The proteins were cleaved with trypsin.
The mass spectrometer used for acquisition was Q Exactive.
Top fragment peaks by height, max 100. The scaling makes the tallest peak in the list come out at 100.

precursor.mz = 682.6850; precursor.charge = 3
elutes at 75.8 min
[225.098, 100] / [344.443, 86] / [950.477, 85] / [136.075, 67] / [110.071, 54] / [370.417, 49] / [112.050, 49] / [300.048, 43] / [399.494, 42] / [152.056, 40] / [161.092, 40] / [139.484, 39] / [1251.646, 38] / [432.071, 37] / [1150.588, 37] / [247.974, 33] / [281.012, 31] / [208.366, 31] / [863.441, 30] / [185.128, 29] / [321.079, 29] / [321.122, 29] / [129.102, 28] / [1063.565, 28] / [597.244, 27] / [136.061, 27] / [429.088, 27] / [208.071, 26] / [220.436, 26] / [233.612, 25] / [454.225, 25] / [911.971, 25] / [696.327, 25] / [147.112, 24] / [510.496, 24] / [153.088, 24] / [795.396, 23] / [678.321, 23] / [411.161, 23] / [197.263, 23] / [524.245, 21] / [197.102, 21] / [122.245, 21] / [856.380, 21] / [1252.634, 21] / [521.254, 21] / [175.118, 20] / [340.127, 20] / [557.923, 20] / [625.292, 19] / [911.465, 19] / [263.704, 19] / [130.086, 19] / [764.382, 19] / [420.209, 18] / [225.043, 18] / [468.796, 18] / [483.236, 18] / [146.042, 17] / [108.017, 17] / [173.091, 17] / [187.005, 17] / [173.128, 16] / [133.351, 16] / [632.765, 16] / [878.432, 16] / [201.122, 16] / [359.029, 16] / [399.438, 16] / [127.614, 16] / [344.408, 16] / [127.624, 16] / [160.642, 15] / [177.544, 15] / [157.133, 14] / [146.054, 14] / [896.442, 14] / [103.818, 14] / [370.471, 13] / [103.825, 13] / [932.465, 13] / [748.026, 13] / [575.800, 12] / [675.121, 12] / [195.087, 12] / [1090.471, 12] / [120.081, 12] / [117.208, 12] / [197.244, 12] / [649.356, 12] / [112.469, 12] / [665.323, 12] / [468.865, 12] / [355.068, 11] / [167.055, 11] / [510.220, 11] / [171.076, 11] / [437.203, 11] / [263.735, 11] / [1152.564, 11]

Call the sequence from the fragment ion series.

Precursor m/z = 682.6850, charge = 3+, neutral mass = 2045.033 Da.

For the y series, read from the C-terminus and start from water plus a proton (19.018):
y1 147.112: +128.094 = K
y? 420.209: +273.097 = a gap that may be S + W (this step gives no order)
y? 521.254: +101.045 = T
y? 649.356: +128.102 = K
y? 764.382: +115.026 = D
y? 863.441: +99.059 = V
y? 950.477: +87.036 = S
y? 1063.565: +113.088 = L/I
y? 1150.588: +87.023 = S
y? 1251.646: +101.058 = T
Subtracting the last y ion from MH+: 794.39 = a gap, not read here

b series, reading in from the N-terminus, initial value a proton (1.007):
b2 225.098: +224.091 = a gap that may be H + S (this step gives no order)
b3 340.127: +115.029 = D
b4 411.161: +71.034 = A
b5 524.245: +113.084 = L/I
b6 625.292: +101.047 = T
b7 696.327: +71.035 = A
b8 795.396: +99.069 = V
b9 896.442: +101.046 = T

Putting the steps together: [224.091]DALTAVTSLSVDKT[273.097]K. This is not a full sequence. L is written for L/I.

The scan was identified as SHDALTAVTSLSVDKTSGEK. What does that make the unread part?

Gap 224.091 -> SH (224.091)
Gap 273.097 -> SGE (273.096)
Total: 2045.028 Da calculated, 2045.033 Da from the precursor.

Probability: 99%
Annotated peaks:
110.071  immonium H
129.102  y1-H2O
130.086  y1-NH3
147.112  y1
197.102  a2
225.098  b2
340.127  b3
411.161  b4
420.209  y4
483.236  b10-H2O^2+
521.254  y5
524.245  b5
575.800  y11^2+
625.292  b6
649.356  y6
678.321  b7-H2O
696.327  b7
764.382  y7
795.396  b8
863.441  y8
878.432  b9-H2O
896.442  b9
911.465  y18^2+
911.971  y18^2+ isotope
932.465  y9-H2O
950.477  y9
1063.565  y10
1150.588  y11
1251.646  y12